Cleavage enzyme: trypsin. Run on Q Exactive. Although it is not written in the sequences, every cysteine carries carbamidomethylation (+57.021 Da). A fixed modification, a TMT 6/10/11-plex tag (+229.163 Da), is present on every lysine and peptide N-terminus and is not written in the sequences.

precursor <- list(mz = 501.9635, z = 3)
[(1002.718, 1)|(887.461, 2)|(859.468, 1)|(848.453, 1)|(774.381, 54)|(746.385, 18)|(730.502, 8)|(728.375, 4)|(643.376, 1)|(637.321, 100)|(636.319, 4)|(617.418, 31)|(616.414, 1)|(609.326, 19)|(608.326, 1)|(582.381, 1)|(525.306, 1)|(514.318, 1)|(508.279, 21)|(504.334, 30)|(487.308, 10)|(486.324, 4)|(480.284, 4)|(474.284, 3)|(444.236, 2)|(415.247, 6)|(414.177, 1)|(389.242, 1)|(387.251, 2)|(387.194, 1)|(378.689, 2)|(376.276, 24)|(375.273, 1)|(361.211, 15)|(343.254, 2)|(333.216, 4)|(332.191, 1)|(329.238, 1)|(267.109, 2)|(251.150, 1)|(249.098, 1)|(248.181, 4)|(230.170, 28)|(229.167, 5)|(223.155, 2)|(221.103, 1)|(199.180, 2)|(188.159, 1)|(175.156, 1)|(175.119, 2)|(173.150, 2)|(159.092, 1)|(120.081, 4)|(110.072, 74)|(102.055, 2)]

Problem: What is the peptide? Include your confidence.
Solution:
1) MFEHLLQK	very strong

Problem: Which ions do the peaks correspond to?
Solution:
ion	m/z
y1	376.276
y2	504.334
y3	617.418
y4	730.502
b1	361.211
b2	508.279
b3	637.321
b4	774.381
b5	887.461
b5++	444.236
y2-H2O	486.324
y2-NH3	487.308
b4-H2O++	378.689
a1	333.216
a2	480.284
a3	609.326
a4	746.385
a5	859.468
int HL-CO	223.155
int EH-H2O	249.098
int HL	251.150
int EH	267.109
int FEH	414.177
Imm-E	102.055
Imm-H	110.072
Imm-F	120.081
whole tag	230.170

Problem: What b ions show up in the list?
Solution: b1, b2, b3, b4 and b5.

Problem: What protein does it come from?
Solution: FHF complex subunit HOOK interacting protein 2A (FHIP2A, Q5W0V3), residues 474 to 481.

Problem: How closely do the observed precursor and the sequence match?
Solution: The m/z calculates to 501.9634, so the error is +0.1 ppm.

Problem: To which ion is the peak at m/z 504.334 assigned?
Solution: The peak at m/z 504.334 comes from y2, that is, the last 2 residues (QK), charge 1+.